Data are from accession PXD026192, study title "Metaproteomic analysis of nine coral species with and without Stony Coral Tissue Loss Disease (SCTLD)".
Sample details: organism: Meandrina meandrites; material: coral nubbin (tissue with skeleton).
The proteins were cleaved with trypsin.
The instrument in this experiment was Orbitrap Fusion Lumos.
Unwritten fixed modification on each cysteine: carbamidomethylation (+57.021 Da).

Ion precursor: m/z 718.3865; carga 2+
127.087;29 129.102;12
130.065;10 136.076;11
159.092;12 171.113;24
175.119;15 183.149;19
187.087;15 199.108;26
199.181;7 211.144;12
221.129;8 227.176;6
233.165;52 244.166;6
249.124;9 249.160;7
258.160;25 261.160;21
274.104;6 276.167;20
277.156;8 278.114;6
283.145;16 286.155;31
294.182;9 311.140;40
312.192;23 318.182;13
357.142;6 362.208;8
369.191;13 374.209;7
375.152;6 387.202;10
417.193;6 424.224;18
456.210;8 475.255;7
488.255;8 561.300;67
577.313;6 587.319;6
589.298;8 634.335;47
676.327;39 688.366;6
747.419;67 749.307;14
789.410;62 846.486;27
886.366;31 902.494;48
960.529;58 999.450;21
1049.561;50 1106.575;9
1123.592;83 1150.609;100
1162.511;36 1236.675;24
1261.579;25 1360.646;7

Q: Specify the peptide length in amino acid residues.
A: 12 residues in total.

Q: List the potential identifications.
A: VWTFLLDGVETR
Chance of being right: 0.99

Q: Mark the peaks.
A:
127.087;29 [unknown] 129.102;12 [unknown]
130.065;10 [unknown] 136.076;11 [unknown]
159.092;12 [Imm-W] 171.113;24 [unknown]
175.119;15 [y1] 183.149;19 [unknown]
187.087;15 [unknown] 199.108;26 [unknown]
199.181;7 [unknown] 211.144;12 [unknown]
221.129;8 [unknown] 227.176;6 [unknown]
233.165;52 [unknown] 244.166;6 [unknown]
249.124;9 [unknown] 249.160;7 [unknown]
258.160;25 [a2] 261.160;21 [unknown]
274.104;6 [unknown] 276.167;20 [y2]
277.156;8 [unknown] 278.114;6 [unknown]
283.145;16 [unknown] 286.155;31 [b2]
294.182;9 [unknown] 311.140;40 [unknown]
312.192;23 [unknown] 318.182;13 [unknown]
357.142;6 [unknown] 362.208;8 [int. TFL]
369.191;13 [b3-H2O] 374.209;7 [unknown]
375.152;6 [unknown] 387.202;10 [b3]
417.193;6 [unknown] 424.224;18 [unknown]
456.210;8 [unknown] 475.255;7 [unknown]
488.255;8 [unknown] 561.300;67 [y5]
577.313;6 [unknown] 587.319;6 [unknown]
589.298;8 [unknown] 634.335;47 [unknown]
676.327;39 [y6] 688.366;6 [unknown]
747.419;67 [unknown] 749.307;14 [unknown]
789.410;62 [y7] 846.486;27 [unknown]
886.366;31 [unknown] 902.494;48 [y8]
960.529;58 [unknown] 999.450;21 [unknown]
1049.561;50 [y9] 1106.575;9 [unknown]
1123.592;83 [unknown] 1150.609;100 [y10]
1162.511;36 [unknown] 1236.675;24 [unknown]
1261.579;25 [unknown] 1360.646;7 [unknown]

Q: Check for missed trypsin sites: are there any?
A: None present.